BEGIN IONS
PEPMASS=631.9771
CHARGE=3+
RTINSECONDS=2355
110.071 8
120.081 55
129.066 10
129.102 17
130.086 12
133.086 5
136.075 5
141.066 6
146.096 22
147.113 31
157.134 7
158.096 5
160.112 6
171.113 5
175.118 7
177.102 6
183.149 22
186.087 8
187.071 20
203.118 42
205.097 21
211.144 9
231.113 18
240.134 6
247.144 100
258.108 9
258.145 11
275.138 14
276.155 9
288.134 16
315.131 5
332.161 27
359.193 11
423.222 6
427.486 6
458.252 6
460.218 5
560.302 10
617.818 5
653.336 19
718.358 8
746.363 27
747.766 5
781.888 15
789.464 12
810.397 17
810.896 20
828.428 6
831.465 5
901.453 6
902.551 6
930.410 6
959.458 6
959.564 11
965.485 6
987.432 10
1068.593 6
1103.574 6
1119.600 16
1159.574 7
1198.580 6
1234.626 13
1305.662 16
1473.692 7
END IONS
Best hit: [Delta:H(2)C(2)]-TFGAGEADC[Carbamidomethyl]GLRPLFEK
Est. probability: 0.80
Not ruled out: something else (confidence 0.20)
Ion assignments:
- 247.144: a_2
- 120.081: imm. F
- 147.113: y_1
- 746.363: y_13 2+
- 332.161: b_3
- 183.149: int(PL-CO)
- 205.097: int(FG)
- 810.896: y_15 2+ isotope
- 187.071: int(GE)
- 653.336: y_11 2+
- 129.102: y_1-H2O
- 810.397: y_15 2+
- 1305.662: y_11
- 1119.600: y_9
- 781.888: y_14 2+
- 275.138: b_2
- 1234.626: y_10
- 130.086: y_1-NH3
- 789.464: y_6
- 959.564: y_8
- 258.145: y_2-H2O
- 560.302: y_9 2+
- 129.066: int(GA)
- 258.108: int(AGE)
- 211.144: int(PL)
- 276.155: y_2
- 186.087: int(GAG)
- 423.222: y_3
- 177.102: int(FG-CO)
- 902.551: y_7
- 460.218: b_5
- 315.131: int(GAGE)
- 171.113: int(GL)
- 617.818: y_10 2+

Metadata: The origin of the sample is Homo sapiens. Conditions of this sample: strain: TC-71; material: extracellular vesicles from cell culture medium; health: Ewing sarcoma; medium: IMDM with 10% vesicle-depleted fetal bovine serum; time: 24 h conditioning; extract: RIPA lysate, tryptic digest. Enzymatic digestion was performed using trypsin. The spectra were recorded on Q Exactive.